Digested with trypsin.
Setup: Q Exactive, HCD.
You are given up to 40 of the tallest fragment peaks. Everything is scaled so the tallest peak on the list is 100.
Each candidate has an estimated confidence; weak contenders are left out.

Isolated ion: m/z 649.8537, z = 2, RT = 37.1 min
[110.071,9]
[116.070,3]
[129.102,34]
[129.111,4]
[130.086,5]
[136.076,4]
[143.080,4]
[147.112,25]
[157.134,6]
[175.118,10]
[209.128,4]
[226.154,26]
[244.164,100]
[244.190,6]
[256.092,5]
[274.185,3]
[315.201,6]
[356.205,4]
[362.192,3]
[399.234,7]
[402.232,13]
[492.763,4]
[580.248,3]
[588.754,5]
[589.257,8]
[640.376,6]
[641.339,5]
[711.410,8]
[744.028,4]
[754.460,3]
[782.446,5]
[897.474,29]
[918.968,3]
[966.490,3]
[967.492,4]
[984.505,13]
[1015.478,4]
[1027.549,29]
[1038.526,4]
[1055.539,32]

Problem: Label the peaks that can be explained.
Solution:
ion	m/z
y1-H2O+	129.10
a1+	129.11
y1-NH3+	130.09
int(AA)	143.08
y1+	147.11
y2-H2O+	226.15
y2+	244.16
y3+	315.20
b6++	356.21
b3+	399.23
y4+	402.23
b5+	640.38
p-NH3++	641.34
b6+	711.41
b7+	782.45
b8+	897.47
b9-H2O+	966.49
b9+	984.51
a10+	1027.55
b10+	1055.54

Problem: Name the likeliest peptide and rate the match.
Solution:
* RLEQLAADSAPK [99%]

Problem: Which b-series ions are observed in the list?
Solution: b3, b5, b6, b7, b8, b9 and b10.

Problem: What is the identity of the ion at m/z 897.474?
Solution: The peak at m/z 897.474 belongs to b8+, i.e. the first 8 residues (RLEQLAAD), charge 1+.

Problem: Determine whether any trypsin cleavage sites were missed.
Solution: Cleavage did not occur after R1; the total is 1.